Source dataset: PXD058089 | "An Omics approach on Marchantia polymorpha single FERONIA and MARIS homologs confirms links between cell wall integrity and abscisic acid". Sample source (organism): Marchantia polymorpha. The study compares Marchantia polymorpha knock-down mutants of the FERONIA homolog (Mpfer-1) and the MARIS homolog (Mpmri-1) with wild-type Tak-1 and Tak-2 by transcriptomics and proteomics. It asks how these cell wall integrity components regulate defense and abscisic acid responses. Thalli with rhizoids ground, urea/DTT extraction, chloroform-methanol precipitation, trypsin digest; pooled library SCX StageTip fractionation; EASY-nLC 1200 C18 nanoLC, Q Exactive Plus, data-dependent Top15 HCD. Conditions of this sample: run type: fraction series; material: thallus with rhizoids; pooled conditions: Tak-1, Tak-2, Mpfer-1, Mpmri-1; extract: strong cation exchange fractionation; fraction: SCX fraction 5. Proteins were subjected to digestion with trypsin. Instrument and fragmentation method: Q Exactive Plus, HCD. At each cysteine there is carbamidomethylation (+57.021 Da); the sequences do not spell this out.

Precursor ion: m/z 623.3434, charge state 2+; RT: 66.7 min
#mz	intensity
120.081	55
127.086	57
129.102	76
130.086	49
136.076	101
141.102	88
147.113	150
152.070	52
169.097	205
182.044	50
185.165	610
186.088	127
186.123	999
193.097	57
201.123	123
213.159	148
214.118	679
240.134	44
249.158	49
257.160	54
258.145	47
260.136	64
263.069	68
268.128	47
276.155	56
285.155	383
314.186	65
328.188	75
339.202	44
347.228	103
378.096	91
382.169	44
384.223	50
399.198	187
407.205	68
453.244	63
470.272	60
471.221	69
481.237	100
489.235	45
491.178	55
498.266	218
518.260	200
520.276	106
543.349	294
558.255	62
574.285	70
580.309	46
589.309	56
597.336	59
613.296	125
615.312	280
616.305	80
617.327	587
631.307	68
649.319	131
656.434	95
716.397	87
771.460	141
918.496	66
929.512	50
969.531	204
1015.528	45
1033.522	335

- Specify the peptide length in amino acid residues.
  11 residues in total.

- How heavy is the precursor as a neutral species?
  Result 1244.672 Da; calc: (m/z − 1.00728) × 2.

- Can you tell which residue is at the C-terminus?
  Lysine (K)

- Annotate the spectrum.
  185.165 (a2); 1033.522 (y9); 543.349 (y5); 147.113 (y1); 213.159 (b2); 771.460 (y7); 347.228 (y3); 656.434 (y6); 378.096 (DM(ox)D internal); 129.102 (y1-H2O); 328.188 (b3); 918.496 (y8); 491.178 (IDM(ox)D internal); 130.086 (y1-NH3)

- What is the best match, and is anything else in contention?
  VIDM(ox)DLPVTVK, probability 99%

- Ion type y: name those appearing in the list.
  y1, y3, y5, y6, y7, y8 and y9.

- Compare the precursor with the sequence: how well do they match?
  The deviation from the calculated m/z of 623.3416 is +2.9 ppm.

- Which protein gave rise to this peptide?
  Elongation factor P (AXG93_3158s1010, A0A176VM00), residues 172 to 182.

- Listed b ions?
  b2 and b3.